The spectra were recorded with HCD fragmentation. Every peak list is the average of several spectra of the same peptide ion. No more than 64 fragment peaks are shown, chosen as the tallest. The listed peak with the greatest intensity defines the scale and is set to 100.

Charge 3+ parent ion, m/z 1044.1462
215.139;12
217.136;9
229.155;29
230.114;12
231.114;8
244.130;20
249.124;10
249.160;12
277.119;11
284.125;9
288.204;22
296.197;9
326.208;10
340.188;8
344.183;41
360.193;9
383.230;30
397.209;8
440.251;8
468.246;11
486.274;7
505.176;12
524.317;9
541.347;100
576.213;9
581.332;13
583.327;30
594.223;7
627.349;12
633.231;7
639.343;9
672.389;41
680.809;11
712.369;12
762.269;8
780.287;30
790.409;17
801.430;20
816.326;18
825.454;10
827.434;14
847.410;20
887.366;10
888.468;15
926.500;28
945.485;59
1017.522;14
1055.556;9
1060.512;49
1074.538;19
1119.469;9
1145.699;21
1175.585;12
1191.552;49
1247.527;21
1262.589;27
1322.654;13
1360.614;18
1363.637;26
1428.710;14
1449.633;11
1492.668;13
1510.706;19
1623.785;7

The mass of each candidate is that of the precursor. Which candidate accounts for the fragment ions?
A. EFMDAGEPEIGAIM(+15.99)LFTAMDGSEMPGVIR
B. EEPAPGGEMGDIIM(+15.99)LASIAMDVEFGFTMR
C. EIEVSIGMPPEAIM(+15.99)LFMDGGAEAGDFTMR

Select A (EFMDAGEPEIGAIM(+15.99)LFTAMDGSEMPGVIR).

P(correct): 99%
Annotation: 249.124 is a2; 277.119 is b2; 284.125 is internal-GEP; 288.204 is y2; 340.188 is internal-PEI; 397.209 is internal-PEIG; 468.246 is internal-PEIGA; 505.176 is b4-H2O; 524.317 is y5-NH3; 541.347 is y5; 576.213 is b5-H2O; 581.332 is internal-PEIGAI; 594.223 is b5; 633.231 is b6-H2O; 672.389 is y6; 780.287 is b7; 801.430 is y7; 888.468 is y8; 945.485 is y9; 1060.512 is y10; 1119.469 is b10; 1191.552 is y11; 1247.527 is b12; 1262.589 is y12; 1360.614 is b13; 1363.637 is y13; 1510.706 is y14; 1623.785 is y15